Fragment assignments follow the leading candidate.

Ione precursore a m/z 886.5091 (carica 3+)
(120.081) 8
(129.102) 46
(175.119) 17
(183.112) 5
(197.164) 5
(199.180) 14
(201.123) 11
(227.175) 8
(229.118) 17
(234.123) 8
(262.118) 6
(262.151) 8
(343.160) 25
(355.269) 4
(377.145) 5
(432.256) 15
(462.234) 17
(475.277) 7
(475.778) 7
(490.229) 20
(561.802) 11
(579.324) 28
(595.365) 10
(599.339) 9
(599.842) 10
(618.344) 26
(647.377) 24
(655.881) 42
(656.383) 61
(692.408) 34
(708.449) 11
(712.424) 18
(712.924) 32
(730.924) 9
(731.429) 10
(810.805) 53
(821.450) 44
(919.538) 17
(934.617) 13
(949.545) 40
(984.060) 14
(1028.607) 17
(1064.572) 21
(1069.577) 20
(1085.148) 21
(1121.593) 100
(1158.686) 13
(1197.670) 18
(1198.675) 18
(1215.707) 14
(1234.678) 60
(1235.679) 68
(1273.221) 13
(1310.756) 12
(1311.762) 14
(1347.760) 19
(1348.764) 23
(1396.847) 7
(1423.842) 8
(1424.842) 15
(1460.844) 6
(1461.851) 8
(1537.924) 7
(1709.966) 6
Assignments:
1121.593 y10
1235.679 y11 iso1
656.383 b11(2+) iso1
1234.678 y11
821.450 y7
655.881 b11(2+)
949.545 y8
692.408 y6
579.324 y5
343.160 b3
1348.764 y12 iso1
1064.572 y9
1069.577 b9
490.229 b4
1347.760 y12
1198.675 b10 iso1
1197.670 b10
712.424 b12(2+)
175.119 y1
229.118 b2
462.234 a4
432.256 y4
1311.762 b11 iso1
199.180 int. LI-CO
1310.756 b11
201.123 a2
731.429 y13(2+) iso1
599.842 b10(2+) iso1
599.339 b10(2+)
730.924 y13(2+)
227.175 int. LI
120.081 immonium F
234.123 int. NF-CO
1423.842 b12
1461.851 y13 iso1
262.151 y2
475.778 y8(2+) iso1
475.277 y8(2+)
262.118 int. NF
1460.844 y13
377.145 int. DNF
355.269 int. KLI
First choice: LDNFINRPVKLIIGDKEIFGISR (secure, 99%)
Formula: C122H201N33O33
Calculated mass: 2656.5065 Da
Share of listed intensity explained: 70%
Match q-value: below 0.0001
Source protein: Bifunctional ligase/repressor BirA (birA, P06709)

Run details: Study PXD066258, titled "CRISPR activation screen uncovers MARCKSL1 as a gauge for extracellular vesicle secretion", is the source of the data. Species sampled: Homo sapiens. Enzyme used for proteolysis: trypsin. The spectra were recorded with HCD fragmentation.